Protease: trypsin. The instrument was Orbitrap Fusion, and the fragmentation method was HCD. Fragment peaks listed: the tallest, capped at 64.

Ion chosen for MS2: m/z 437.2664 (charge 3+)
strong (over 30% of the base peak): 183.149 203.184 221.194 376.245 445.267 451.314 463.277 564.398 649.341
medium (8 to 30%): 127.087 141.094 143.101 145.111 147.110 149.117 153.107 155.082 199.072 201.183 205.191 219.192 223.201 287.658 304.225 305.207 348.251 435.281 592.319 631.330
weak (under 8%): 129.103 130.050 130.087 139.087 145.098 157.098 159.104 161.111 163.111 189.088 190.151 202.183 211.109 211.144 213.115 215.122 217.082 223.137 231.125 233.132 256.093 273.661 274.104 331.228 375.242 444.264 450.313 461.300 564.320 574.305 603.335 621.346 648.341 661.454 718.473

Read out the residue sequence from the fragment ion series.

The precursor at m/z 437.2664, charge 3+, has a neutral mass of 1308.777 Da.

From a start of water plus a proton (19.018), the y ions read from the C-terminal end:
y1 451.314: +432.296 = K(+304.21)
y2 564.398: +113.084 = L/I
y3 661.454: +97.056 = P
y4 718.473: +57.019 = G
Going from the last y ion to the whole peptide (MH+): 591.31 = residues not identified by this step

From a start of one proton (1.007), the b ions read from the N-terminal end:
b1 376.245: +375.238 = A with the terminal +304.21
b2 463.277: +87.032 = S
b3 592.319: +129.042 = E
b4 649.341: +57.022 = G
Difference between MH+ less water and the last b ion: 642.43 = residues not identified by this step

Matched to [iTRAQ8plex]-ASEGPLK[iTRAQ8plex], 1308.786 Da calc. The mass differences alone cannot distinguish L from I.

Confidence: 99%
Marked peaks:
451.314 y(1)
564.398 y(2)
661.454 y(3)
331.228 y(3)²⁺
718.473 y(4)
376.245 b(1)
463.277 b(2)
592.319 b(3)
649.341 b(4)
445.267 b(2)-H2O
574.305 b(3)-H2O
631.330 b(4)-H2O
348.251 a(1)
435.281 a(2)
564.320 a(3)
621.346 a(4)
127.087 int(GP-CO)
155.082 int(GP)
183.149 int(PL-CO)
199.072 int(SE-H2O)
211.144 int(PL)
217.082 int(SE)